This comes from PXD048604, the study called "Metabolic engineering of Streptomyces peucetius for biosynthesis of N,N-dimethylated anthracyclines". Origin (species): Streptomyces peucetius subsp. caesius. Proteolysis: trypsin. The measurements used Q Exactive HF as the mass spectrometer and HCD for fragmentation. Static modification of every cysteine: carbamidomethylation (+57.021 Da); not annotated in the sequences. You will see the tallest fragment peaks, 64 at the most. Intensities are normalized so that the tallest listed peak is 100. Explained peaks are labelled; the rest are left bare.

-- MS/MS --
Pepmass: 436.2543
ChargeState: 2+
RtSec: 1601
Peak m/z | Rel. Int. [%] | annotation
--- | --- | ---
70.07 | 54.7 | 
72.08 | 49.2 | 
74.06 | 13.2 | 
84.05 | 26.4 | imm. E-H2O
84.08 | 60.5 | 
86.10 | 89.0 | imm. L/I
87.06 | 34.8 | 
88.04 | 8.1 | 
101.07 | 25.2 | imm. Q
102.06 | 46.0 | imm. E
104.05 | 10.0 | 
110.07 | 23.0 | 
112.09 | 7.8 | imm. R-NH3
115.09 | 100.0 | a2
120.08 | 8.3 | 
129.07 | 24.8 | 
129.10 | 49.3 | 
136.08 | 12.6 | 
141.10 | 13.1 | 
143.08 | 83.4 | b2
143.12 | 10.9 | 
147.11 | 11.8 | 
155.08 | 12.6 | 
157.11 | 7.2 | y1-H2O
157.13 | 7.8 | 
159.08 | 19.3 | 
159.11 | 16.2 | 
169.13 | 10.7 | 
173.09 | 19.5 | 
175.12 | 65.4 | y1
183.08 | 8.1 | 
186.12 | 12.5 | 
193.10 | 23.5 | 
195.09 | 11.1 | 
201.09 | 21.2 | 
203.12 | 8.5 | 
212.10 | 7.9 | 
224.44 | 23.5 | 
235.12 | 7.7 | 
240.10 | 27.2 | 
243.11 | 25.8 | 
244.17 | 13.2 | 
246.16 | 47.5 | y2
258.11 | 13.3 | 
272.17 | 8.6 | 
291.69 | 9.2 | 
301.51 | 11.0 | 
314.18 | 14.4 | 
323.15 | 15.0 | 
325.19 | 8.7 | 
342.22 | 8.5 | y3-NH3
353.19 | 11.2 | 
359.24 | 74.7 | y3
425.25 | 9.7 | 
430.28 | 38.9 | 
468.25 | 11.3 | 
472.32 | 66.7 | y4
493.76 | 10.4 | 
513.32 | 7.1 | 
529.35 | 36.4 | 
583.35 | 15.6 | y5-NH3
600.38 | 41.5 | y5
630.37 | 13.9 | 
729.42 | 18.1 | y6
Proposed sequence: AAEQILAR - secure
Modifications: none | Elemental formula: C37H66N12O12 | Share of listed intensity explained: 45% | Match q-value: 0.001 | Order not fixed by the main ion series: none